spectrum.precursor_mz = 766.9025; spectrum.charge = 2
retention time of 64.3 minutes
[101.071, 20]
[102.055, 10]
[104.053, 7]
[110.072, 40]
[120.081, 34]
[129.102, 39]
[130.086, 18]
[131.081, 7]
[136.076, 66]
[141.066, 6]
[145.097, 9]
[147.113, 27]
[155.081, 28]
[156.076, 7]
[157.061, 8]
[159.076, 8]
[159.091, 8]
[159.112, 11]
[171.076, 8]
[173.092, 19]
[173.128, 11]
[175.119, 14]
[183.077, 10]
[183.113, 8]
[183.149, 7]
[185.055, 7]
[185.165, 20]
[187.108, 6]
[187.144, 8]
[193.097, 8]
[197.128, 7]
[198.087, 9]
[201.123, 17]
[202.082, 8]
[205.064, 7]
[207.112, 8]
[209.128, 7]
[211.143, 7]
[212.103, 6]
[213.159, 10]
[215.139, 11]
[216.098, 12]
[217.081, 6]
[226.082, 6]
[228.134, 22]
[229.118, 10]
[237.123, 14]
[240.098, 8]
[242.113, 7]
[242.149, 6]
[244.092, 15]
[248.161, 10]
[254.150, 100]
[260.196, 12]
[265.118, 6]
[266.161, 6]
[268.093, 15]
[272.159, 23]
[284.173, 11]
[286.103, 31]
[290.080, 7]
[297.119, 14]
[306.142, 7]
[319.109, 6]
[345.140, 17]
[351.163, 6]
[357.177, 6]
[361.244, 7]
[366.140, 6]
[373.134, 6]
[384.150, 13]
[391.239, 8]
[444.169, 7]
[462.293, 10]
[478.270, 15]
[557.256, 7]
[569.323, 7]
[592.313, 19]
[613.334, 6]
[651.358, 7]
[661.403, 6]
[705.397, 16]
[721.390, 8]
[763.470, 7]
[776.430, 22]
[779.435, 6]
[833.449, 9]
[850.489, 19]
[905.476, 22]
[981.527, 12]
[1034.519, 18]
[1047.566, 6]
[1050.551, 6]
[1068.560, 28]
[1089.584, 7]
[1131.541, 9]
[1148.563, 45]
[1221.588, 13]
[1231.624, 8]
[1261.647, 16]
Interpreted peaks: 147.113 [y1+] | 260.196 [y2+] | 391.239 [y3+] | 478.270 [y4+] | 592.313 [y5+] | 705.397 [y6+] | 776.430 [y7+] | 905.476 [y8+] | 1034.519 [y9+] | 1148.563 [y10+] | 1261.647 [y11+] | 173.092 [b2+] | 272.159 [b3+] | 129.102 [y1-H2O+] | 130.086 [y1-NH3+] | 1131.541 [y10-NH3+] | 155.081 [b2-H2O+] | 254.150 [b3-H2O+] | 145.097 [a2+] | 357.177 [int INE] | 373.134 [int NEE] | 444.169 [int NEEA] | 102.055 [E immonium] | 104.053 [M immonium]
Proposed sequence: ATVINEEALNSMLK - confident
Modified residues: none
Molecular formula: C65H113N17O23S
Calculated monoisotopic mass: 1531.7916 Da
Error: -0.7 ppm
Share of listed intensity explained: 37%
Bond coverage: 12 of 13
Source protein: Signal recognition particle 54 kDa protein (Srp54k, Q8T3P8)
Location: 20-33
Taxon: Drosophila melanogaster
Residues the ladder does not order: A1-T2

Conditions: In terms of species, the sample is from Drosophila melanogaster. Protease: trypsin. Instrument: Q Exactive; fragmentation: HCD.